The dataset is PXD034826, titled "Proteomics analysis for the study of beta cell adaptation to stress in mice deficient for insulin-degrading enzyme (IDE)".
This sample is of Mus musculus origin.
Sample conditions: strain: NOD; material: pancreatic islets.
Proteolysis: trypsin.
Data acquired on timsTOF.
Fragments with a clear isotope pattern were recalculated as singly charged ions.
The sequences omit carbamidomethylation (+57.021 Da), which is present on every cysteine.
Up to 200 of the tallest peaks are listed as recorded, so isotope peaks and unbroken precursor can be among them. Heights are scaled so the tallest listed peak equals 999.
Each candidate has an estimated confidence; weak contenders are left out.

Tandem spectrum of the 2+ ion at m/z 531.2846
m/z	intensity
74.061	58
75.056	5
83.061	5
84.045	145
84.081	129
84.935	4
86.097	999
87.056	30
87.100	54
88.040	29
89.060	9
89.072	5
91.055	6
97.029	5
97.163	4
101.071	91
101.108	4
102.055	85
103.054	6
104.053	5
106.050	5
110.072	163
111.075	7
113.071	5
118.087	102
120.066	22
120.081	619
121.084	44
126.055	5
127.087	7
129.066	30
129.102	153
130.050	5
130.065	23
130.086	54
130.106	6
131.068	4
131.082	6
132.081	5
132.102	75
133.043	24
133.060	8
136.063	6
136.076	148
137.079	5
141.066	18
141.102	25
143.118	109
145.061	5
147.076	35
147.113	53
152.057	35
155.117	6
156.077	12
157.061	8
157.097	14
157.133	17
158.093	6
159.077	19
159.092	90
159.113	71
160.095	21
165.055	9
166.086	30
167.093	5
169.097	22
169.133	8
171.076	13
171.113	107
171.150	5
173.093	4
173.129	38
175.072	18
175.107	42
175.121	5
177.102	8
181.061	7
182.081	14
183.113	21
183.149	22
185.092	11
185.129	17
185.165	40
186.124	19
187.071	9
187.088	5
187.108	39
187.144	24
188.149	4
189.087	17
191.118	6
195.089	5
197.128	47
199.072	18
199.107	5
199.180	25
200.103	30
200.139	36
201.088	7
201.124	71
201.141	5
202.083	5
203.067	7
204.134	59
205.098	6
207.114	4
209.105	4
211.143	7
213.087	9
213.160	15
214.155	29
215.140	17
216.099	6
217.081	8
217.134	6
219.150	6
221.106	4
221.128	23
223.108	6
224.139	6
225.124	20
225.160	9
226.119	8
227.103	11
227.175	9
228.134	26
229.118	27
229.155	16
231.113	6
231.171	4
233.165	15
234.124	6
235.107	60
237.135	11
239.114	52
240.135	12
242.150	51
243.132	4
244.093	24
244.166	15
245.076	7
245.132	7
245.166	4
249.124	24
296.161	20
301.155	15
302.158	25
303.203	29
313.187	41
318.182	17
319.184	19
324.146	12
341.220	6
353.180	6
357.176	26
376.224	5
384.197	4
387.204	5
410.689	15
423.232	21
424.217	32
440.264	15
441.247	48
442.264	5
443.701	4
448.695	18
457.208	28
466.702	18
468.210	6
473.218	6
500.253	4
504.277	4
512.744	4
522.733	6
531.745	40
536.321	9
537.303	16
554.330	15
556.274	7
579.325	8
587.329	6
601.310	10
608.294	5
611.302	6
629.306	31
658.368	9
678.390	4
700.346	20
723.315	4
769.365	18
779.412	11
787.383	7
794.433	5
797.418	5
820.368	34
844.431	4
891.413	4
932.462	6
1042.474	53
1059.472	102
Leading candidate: QIAQLQDFV
How sure: 65%
Runners-up: something unlisted (35%)
Peak annotations: 86.097: imm L/I | 120.081: imm F | 84.045: imm Q-NH3 | 118.087: y1 | 101.071: a1 | 87.100: imm L/I M+1 | 242.150: b2 | 441.247: b4 | 121.084: imm F M+1 | 313.187: b3 | 424.217: b4-NH3 | 214.155: a2 | 88.040: imm D | 357.176: int(LQD) | 423.232: b4-H2O | 225.124: b2-NH3 | 296.161: b3-NH3 | 537.303: b5-NH3 | 554.330: b5 | 779.412: b7-H2O | 536.321: b5-H2O | 224.139: b2-H2O | 797.418: b7